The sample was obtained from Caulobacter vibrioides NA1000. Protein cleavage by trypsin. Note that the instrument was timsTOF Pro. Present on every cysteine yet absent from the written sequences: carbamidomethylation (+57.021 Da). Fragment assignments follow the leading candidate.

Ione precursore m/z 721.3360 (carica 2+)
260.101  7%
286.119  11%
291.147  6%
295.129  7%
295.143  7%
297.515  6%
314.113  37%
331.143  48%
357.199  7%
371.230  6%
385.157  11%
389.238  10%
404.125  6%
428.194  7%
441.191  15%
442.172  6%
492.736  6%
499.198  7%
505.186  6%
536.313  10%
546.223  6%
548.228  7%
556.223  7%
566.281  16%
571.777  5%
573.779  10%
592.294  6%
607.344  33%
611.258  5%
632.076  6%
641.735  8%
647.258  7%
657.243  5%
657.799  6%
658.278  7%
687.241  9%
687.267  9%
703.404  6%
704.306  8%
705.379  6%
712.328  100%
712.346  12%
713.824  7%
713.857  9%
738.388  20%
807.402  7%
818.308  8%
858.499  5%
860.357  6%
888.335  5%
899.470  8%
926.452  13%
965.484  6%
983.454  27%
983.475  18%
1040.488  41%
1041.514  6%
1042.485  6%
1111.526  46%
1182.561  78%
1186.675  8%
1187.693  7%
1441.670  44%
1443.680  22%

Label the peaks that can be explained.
{"389.238": "y3+ +ELK", "536.313": "y4+ +F", "607.344": "y5+ +A", "738.388": "y6+ +M", "926.452": "y8+ +GM", "983.475": "y9+ +G", "1040.488": "y10+ +G", "1111.526": "y11+ +A", "1182.561": "y12+ +A", "260.101": "b2+ +QM", "331.143": "b3+ +A", "371.230": "y3-H2O+", "314.113": "b3-NH3+", "385.157": "b4-NH3+", "441.191": "b5-H2O+", "442.172": "b5-NH3+", "499.198": "b6-NH3+", "556.223": "b7-NH3+", "687.267": "b8-NH3+", "818.308": "b9-NH3+", "712.328": "prec-H2O++", "1441.670": "prec+"}

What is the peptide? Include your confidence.
QMAAGGGMMAFELK, probability 99%